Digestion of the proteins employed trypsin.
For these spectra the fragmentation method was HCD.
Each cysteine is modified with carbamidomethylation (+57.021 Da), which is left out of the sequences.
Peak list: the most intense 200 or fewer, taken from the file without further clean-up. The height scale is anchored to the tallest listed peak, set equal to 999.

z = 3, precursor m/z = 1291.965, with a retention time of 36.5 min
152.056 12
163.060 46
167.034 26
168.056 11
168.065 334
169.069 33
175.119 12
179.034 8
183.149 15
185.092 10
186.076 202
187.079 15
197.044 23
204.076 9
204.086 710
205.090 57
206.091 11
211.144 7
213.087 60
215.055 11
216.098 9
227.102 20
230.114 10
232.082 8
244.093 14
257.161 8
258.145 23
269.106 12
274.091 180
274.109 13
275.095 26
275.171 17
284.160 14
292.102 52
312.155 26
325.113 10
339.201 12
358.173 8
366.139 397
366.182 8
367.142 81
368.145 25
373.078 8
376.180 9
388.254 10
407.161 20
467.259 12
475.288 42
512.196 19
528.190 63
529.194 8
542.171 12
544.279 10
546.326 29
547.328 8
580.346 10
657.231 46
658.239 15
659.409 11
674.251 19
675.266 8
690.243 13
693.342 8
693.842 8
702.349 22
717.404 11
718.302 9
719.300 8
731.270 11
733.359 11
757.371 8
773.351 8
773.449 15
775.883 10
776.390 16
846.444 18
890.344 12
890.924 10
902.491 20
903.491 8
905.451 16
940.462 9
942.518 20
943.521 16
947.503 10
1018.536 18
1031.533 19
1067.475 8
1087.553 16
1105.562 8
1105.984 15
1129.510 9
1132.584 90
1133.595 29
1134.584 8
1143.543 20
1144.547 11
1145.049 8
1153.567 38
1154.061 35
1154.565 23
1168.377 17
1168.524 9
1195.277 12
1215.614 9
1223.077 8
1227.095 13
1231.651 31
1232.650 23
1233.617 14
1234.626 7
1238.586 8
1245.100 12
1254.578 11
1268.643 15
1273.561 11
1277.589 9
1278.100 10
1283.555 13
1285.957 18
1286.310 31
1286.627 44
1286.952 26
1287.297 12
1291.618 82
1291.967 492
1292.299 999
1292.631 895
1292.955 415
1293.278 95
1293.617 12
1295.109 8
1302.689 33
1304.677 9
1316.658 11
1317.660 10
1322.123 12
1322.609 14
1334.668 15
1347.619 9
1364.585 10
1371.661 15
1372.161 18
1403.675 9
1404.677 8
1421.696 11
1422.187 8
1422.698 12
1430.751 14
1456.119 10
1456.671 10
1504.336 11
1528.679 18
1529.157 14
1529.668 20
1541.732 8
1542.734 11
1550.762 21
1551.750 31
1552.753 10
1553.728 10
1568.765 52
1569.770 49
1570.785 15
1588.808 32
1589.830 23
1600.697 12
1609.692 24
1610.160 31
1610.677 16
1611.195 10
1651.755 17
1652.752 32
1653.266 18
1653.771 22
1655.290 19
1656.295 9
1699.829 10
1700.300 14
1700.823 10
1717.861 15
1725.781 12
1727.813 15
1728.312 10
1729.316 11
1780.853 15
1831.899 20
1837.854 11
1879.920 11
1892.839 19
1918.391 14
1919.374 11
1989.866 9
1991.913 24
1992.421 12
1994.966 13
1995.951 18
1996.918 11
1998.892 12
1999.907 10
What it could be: {"LPLQQHETASQTSFPDVYNEGTQAVTEENIASLQK": "firm, 99%"}
Modified residues: none; Calculated monoisotopic mass: 3872.8705 Da; Bonds covered: 28 of 34; Observed mass: 3872.873 Da; Order not fixed by the main ion series: L1-P2, L3-Q5, P15-D16, G21-T22, Q34-K35
Fragment annotation:
ion	m/z
a2	183.15
b2	211.14
y2-H2O	257.16
y2-NH3	258.15
y2	275.17
internal-PDV	312.16
internal-PLQ	339.20
internal-GTQA	358.17
y3	388.25
internal-PLQQ	467.26
y4	475.29
b10-H2O^2+	544.28
y5	546.33
y5 M+1	547.33
b5	580.35
y6	659.41
b13-H2O^2+	702.35
b6	717.40
internal-PDVYNE	718.30
internal-PDVYNE M+1	719.30
internal-PLQQHE	733.36
y7	773.45
b14-H2O^2+	775.88
b14-H2O^2+ M+1	776.39
b7	846.44
b16^2+	890.92
y8	902.49
y8 M+1	903.49
b17^2+	940.46
b8	947.50
b9	1018.54
y9	1031.53
b10-H2O	1087.55
b10	1105.56
y10	1132.58
y10 M+1	1133.60
b20^2+	1143.54
y21^2+	1153.57
y21^2+ M+1	1154.06
y21^2+ M+2	1154.57
b11-H2O	1215.61
y22^2+	1227.10
y11	1231.65
y11 M+1	1232.65
b11	1233.62
b11 M+1	1234.63
b23-H2O^2+	1277.59
b23-H2O^2+ M+1	1278.10
parent-H2O^3+	1285.96
parent^3+	1291.97
parent^3+ M+1	1292.30
parent^3+ M+2	1292.63
parent^3+ M+3	1292.96
y12	1302.69
b12-H2O	1316.66
b12-H2O M+1	1317.66
b24^2+	1322.12
b12	1334.67
b25^2+	1371.66
b25^2+ M+1	1372.16
b13-H2O	1403.68
b13-H2O M+1	1404.68
b13	1421.70
b13 M+1	1422.70
y13	1430.75
b14-H2O	1550.76
b14-NH3	1551.75
b14-NH3 M+1	1552.75
b14	1568.77
b14 M+1	1569.77
b14 M+2	1570.79
y15	1588.81
y16-H2O	1699.83
b31^2+	1700.30
y16-H2O M+1	1700.82
y16	1717.86
b16	1780.85
y17	1831.90
b17	1879.92
y18	1994.97